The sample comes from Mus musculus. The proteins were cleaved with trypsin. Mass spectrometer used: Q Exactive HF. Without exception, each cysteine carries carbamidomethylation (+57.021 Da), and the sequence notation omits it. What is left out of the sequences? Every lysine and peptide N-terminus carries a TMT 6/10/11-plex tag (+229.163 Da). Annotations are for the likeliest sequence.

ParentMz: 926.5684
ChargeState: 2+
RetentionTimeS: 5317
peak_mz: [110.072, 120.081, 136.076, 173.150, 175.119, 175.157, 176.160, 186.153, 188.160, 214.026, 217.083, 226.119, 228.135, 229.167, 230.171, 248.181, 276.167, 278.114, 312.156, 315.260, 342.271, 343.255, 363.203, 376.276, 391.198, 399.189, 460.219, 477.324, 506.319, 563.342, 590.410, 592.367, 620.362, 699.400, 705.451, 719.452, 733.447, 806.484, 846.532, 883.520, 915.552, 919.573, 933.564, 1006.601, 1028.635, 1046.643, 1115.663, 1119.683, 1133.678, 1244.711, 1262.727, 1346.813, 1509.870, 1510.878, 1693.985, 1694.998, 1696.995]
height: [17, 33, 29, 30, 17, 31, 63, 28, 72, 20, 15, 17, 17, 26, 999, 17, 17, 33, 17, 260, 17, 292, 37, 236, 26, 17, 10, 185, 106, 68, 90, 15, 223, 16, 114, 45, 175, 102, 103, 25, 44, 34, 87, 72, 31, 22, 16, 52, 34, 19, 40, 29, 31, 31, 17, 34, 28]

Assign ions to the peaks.
136.076 is imm(Y); 217.083 is internal SE; 228.135 is internal GGI; 230.171 is whole tag; 278.114 is internal YGG; 315.260 is a1; 343.255 is b1; 376.276 is y1; 391.198 is internal YGGI; 477.324 is y2; 506.319 is b2; 563.342 is b3; 590.410 is y3; 592.367 is a4; 620.362 is b4; 705.451 is a5; 719.452 is y4; 733.447 is b5; 806.484 is y5; 846.532 is b6; 915.552 is b7-18; 919.573 is y6; 933.564 is b7; 1006.601 is y7; 1028.635 is b8-18; 1046.643 is b8; 1115.663 is b9-18; 1119.683 is y8; 1133.678 is b9; 1244.711 is b10-18; 1262.727 is b10; 1346.813 is y11; 1509.870 is y12; 1510.878 is y12 13C

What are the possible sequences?
IYGGILSLSEITK
Confidence in the match: 99%

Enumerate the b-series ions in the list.
b1, b2, b3, b4, b5, b6, b7, b8, b9 and b10.

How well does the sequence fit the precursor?
Expected m/z 926.5634; deviation +5.4 ppm.